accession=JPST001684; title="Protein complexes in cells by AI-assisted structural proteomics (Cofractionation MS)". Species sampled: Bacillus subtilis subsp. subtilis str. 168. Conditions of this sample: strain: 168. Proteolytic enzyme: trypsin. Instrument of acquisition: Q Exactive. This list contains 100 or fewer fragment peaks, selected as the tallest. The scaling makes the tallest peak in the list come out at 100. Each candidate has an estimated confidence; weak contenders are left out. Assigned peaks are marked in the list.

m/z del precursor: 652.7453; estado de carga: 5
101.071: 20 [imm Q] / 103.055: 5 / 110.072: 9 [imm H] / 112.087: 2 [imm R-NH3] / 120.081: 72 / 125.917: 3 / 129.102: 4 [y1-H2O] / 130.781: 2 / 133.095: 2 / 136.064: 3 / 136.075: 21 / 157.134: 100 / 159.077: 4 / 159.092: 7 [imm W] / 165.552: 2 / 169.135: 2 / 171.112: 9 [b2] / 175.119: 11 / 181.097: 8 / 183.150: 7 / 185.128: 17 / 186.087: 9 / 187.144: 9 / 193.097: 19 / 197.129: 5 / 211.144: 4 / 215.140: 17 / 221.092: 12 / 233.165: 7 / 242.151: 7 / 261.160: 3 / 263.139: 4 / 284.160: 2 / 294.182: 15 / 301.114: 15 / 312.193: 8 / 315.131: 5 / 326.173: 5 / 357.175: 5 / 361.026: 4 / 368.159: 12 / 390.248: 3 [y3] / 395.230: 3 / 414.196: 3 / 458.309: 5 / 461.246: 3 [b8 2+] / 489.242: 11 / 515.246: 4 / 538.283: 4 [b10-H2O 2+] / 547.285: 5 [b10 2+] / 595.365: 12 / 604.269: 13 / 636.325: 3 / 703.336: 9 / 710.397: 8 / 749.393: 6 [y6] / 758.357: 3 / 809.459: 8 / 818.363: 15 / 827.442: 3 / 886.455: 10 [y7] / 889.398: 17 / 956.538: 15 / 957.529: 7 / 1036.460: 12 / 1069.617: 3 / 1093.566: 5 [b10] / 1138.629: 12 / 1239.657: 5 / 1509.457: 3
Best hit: IGRTHLQDATPLTLGQEISGWVHMLDRSK, probability 0.60
Precursor neutral mass: 3258.690 Da